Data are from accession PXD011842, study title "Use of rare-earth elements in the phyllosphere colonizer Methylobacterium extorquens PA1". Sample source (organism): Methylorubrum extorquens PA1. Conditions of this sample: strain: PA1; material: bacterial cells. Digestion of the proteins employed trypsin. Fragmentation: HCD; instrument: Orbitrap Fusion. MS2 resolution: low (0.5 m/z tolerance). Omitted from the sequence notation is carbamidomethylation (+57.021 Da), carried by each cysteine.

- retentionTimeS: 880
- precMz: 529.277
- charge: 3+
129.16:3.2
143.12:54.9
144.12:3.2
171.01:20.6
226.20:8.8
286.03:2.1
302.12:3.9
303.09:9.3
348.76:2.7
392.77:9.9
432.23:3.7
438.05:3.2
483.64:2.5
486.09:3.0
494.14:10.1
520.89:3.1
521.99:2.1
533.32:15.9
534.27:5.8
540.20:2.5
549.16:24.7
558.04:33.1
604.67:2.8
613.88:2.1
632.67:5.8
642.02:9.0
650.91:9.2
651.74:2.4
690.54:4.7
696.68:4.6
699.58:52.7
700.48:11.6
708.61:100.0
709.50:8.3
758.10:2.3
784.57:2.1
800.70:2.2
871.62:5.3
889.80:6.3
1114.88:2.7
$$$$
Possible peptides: {"AVN(deam)GEPKASVVTEQR": 0.98}
Modifications: deamidation on N3
Chemical formula: C66H112N20O25
Calculated mass: 1584.8107 Da
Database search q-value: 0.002
Protein match: 5,6,7,8-tetrahydromethanopterin hydro-lyase (Mchl_2169, B7KXE2)
Organism: Methylorubrum extorquens
Neutral mass: 1584.809 Da
Stretches of unproven order: G4-E5, P6-V11, Q14-R15
What each peak is: 143.12 is a(2), 171.01 is b(2), 303.09 is y(2), 432.23 is y(3), 533.32 is y(4), 534.27 is y(4) 13C, 549.16 is y(10)-H2O(2+) or y(10)-NH3(2+), 558.04 is y(10)(2+), 642.02 is y(12)-H2O(2+) or b(13)(2+), 650.91 is y(12)(2+), 699.58 is y(13)-H2O(2+), 708.61 is y(13)(2+), 758.10 is y(14)(2+)